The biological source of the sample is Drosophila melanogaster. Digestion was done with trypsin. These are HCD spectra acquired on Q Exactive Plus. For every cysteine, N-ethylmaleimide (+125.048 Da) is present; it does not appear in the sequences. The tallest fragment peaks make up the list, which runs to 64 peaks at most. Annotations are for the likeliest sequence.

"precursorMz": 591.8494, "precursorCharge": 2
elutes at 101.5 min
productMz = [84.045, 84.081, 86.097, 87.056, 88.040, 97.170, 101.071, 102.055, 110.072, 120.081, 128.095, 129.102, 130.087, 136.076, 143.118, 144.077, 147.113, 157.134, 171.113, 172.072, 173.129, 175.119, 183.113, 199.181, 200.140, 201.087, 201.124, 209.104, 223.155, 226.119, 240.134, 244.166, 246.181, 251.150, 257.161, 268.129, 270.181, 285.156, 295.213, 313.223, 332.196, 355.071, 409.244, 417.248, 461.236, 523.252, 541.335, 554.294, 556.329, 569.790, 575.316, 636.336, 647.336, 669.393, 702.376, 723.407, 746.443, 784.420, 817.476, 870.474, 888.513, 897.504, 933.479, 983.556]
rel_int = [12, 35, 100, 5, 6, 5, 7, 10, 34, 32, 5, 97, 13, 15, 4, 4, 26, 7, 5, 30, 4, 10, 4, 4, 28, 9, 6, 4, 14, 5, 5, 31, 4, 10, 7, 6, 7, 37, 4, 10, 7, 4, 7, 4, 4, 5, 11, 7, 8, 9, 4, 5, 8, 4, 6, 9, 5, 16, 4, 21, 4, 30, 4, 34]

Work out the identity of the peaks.
147.11 y1 +K | 246.18 y2 +V | 409.24 y3 +Y | 723.41 y6 +TNV | 870.47 y7 +F | 983.56 y8 +L | 556.33 y9^2 +K | 200.14 b2 +AK | 313.22 b3 +L | 129.10 y1-H2O | 130.09 y1-NH3 | 183.11 b2-NH3 | 295.21 b3-H2O | 84.08 imm K-NH3 | 86.10 imm L/I | 87.06 imm N | 120.08 imm F | 136.08 imm Y

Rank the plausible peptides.
1) AKLFTNVYVK, probability 0.99

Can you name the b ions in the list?
b2 and b3.

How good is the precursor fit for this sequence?
The theoretical m/z is 591.8477, which gives an error of +2.9 ppm.